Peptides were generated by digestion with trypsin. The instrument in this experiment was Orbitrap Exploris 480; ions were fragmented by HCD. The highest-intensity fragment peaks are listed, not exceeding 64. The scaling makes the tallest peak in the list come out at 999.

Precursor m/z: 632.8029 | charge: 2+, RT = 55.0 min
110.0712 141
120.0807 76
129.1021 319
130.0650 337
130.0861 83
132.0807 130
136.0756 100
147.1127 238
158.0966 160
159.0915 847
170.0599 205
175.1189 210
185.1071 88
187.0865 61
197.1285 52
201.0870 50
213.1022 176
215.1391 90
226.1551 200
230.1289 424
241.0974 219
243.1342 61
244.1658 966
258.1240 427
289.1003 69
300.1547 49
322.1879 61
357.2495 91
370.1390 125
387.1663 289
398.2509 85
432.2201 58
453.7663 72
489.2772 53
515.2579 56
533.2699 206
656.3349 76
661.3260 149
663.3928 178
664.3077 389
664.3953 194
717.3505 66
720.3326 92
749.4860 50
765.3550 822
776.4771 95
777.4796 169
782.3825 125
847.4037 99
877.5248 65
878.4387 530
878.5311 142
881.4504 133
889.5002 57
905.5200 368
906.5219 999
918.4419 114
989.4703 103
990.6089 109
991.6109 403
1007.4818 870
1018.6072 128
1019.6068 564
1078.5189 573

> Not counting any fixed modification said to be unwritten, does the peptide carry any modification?
Modifications to report: none.

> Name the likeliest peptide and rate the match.
WAELTMTQER (prob. 99%)

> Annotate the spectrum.
175.12 y1 | 432.22 y3 | 533.27 y4 | 664.31 y5 | 765.36 y6 | 878.44 y7 | 1007.48 y8 | 1078.52 y9 | 258.12 b2 | 387.17 b3 | 515.26 y4-H2O | 989.47 y8-H2O | 230.13 a2 | 159.09 immonium W
Likely also present: RQLPPALELPK, charge 2, m/z 631.39; its peaks: 147.11 y1 | 244.17 y2 | 357.25 y3 | 398.25 b3 | 663.39 b6 | 776.48 b7 | 905.52 b8 | 1018.61 b9